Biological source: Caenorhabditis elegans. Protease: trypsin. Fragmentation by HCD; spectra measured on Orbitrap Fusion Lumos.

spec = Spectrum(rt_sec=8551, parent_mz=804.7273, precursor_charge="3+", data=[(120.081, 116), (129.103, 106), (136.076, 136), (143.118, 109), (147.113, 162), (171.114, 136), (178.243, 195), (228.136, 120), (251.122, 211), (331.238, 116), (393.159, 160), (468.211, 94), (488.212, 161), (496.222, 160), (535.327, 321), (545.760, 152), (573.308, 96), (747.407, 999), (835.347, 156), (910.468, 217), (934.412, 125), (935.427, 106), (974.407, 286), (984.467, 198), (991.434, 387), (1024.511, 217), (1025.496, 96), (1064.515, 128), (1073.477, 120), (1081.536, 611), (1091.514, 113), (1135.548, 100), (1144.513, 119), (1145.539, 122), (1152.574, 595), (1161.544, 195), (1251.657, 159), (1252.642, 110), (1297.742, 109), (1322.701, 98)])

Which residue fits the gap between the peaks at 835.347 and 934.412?
The peaks are 99.065 apart, matching valine (V) with residue mass 99.068.

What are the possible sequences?
MFNVNDNVGVAVAGNYPDGFALK, 99%

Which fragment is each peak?
120.081	F immonium
129.103	y1-H2O
136.076	Y immonium
143.118	int. VA-CO
147.113	y1
171.114	int. VA
228.136	int. GVA
251.122	a2
331.238	y3
393.159	b3
535.327	y5
747.407	y7
835.347	b7
910.468	y8
934.412	b8
974.407	b9-NH3
991.434	b9
1024.511	y9
1064.515	y10-NH3
1073.477	b10-NH3
1081.536	y10
1135.548	y11-NH3
1144.513	b11-NH3
1152.574	y11
1161.544	b11
1251.657	y12

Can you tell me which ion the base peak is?
The peak at m/z 747.407 is y7: the last 7 residues (PDGFALK), charge 1+.